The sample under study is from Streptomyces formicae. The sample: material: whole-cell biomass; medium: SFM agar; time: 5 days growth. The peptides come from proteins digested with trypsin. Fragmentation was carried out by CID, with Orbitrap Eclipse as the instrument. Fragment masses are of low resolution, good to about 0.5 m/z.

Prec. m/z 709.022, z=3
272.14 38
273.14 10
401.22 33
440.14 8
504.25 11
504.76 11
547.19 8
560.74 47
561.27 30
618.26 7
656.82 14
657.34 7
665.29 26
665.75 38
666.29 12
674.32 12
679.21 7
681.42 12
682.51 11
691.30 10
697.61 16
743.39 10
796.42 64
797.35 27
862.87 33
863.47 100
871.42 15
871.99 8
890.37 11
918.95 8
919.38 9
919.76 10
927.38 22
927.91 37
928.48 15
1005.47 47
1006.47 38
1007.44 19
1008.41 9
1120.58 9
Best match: (tmtpro)-ATGFDPNIDFDNLEPR
Reliability: almost certain
Elemental formula: C88[13C]7H142N22[15N]2O31
Explained intensity: 48%
Bond coverage: 8 of 15
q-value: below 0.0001
From protein: Beta-galactosidase (KY5_7374, A0A291QLF4)
Residues: 67-82
Neutral mass: 2124.044 Da
Order taken from the database: A1-F4, P6-N7, D11-L13, P15-R16
Identified fragments: 272.14: y2+ | 401.22: y3+ | 743.39: y6+ | 890.37: y7+ | 1005.47: y8+ | 665.75: y11++ | 681.42: b4+ | 504.25: b7++ | 1120.58: b8+ | 560.74: b8++ | 618.26: b9++ | 862.87: b13++ | 927.91: b14++ | 656.82: y11-NH3++ or y11-H2O++ | 796.42: b5+ or y13++